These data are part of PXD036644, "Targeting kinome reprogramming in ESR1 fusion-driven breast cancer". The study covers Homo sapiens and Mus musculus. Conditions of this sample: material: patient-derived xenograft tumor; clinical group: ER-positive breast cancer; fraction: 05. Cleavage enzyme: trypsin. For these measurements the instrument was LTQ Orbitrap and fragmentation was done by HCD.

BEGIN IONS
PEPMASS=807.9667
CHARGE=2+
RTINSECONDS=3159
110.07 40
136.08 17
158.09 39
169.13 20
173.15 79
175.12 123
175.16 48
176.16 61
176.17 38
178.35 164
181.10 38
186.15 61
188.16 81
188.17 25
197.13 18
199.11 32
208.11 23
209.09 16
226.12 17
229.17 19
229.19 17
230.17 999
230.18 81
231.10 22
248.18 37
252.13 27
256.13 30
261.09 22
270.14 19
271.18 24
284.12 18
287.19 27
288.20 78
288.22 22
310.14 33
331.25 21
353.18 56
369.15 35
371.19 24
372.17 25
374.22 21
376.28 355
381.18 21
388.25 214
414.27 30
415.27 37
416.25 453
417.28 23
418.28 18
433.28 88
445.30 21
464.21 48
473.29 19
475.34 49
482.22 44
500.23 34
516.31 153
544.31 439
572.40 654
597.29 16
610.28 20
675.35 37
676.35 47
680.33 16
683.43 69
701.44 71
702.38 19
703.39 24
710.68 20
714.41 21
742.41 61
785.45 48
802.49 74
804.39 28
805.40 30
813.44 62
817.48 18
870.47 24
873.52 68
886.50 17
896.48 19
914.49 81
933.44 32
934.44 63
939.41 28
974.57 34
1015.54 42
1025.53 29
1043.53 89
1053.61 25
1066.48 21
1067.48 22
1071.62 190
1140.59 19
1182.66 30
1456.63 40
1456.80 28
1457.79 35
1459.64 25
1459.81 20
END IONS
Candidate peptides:
* (+229.16)-WQPTATEPVK(+229.16), probability 99%
Calculated mass: 1613.9183 Da; Matched intensity: 67%; Bond coverage: 9 of 9; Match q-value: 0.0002; Protein: Cytokine-like nuclear factor N-PAC (Glyr1, Q922P9); Protein positions: 201-210; Protein's organism: Mus musculus; Residues the ladder does not order: none
Peak assignments:
* 376.28 = y1 +K(+229.16)
* 475.34 = y2 +V
* 572.40 = y3 +P
* 701.44 = y4 +E
* 802.49 = y5 +T
* 873.52 = y6 +A
* 974.57 = y7 +T
* 1071.62 = y8 +P
* 416.25 = b1 +(+229.16)-W
* 544.31 = b2 +Q
* 742.41 = b4 +PT
* 813.44 = b5 +A
* 914.49 = b6 +T
* 1043.53 = b7 +E
* 1140.59 = b8 +P
* 683.43 = y4-H2O
* 1053.61 = y8-H2O
* 1182.66 = y9-NH3
* 896.48 = b6-H2O
* 1025.53 = b7-H2O
* 388.25 = a1
* 516.31 = a2
* 714.41 = a4
* 785.45 = a5
* 886.50 = a6
* 1015.54 = a7
* 169.13 = internal PV-CO
* 181.10 = internal PT-H2O
* 197.13 = internal PV
* 199.11 = internal PT
* 226.12 = internal QP
* 231.10 = internal TE
* 252.13 = internal PTA-H2O
* 270.14 = internal PTA
* 371.19 = internal PTAT
* 500.23 = internal PTATE
* 597.29 = internal PTATEP
* 230.17 = tag ion
Likely also present: (+229.16)-GSVSDEEMMELR, charge 2, m/z 806.38; its peaks: y1 175.12, y2 288.20, b2 374.22, b3 473.29, b5 675.35, b6 804.39, b7 933.44